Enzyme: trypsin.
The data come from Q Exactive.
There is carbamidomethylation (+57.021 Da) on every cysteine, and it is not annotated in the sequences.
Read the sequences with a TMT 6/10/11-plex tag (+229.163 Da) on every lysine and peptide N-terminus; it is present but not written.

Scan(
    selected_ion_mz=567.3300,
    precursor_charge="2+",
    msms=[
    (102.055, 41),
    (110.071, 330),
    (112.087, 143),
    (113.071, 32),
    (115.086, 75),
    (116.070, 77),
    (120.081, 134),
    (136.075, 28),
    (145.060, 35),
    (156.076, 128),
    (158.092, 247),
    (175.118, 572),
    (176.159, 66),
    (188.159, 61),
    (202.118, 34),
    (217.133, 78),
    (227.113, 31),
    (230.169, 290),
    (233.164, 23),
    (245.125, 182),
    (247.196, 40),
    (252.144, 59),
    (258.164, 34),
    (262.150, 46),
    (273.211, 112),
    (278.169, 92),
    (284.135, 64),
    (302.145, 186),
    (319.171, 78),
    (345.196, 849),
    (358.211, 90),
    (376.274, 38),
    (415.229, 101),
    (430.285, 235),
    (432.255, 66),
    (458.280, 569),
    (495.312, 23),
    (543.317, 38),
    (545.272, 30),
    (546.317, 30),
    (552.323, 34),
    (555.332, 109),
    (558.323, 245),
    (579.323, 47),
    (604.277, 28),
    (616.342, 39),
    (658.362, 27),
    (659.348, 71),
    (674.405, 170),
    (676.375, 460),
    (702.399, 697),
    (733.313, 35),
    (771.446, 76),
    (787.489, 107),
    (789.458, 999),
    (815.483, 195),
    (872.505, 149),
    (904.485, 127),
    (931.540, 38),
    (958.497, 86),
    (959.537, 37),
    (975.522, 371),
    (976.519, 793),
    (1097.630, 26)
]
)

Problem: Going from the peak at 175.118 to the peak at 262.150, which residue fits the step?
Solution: Observed difference: 87.032. Matching residue: serine (S). Residue mass: 87.032.

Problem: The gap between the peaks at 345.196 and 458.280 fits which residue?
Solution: The interval measures 113.084 and matches leucine or isoleucine (L/I), residue mass 113.084.

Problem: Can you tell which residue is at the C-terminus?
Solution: R, that is, arginine.

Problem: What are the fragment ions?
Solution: 789.458 -> y7, 345.196 -> b1, 702.399 -> b4, 175.118 -> y1, 458.280 -> b2, 676.375 -> y6, 230.169 -> cleaved tag, 158.092 -> y1-NH3, 558.323 -> prec-H2O(2+), 430.285 -> a2, 815.483 -> b5, 302.145 -> y3-NH3, 245.125 -> y2-NH3, 674.405 -> a4, 872.505 -> b6, 112.087 -> immonium R-NH3, 120.081 -> immonium F, 555.332 -> b3, 787.489 -> a5, 415.229 -> y4-NH3, 358.211 -> internal LPF, 319.171 -> y3, 771.446 -> y7-H2O, 659.348 -> y6-NH3, 432.255 -> y4, 579.323 -> y5, 262.150 -> y2, 931.540 -> a7, 959.537 -> b7, 145.060 -> internal GS, 658.362 -> y6-H2O

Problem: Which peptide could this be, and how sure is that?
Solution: DLPFLGSR
Estimated probability: 99%

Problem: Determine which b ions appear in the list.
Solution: b1, b2, b3, b4, b5, b6 and b7.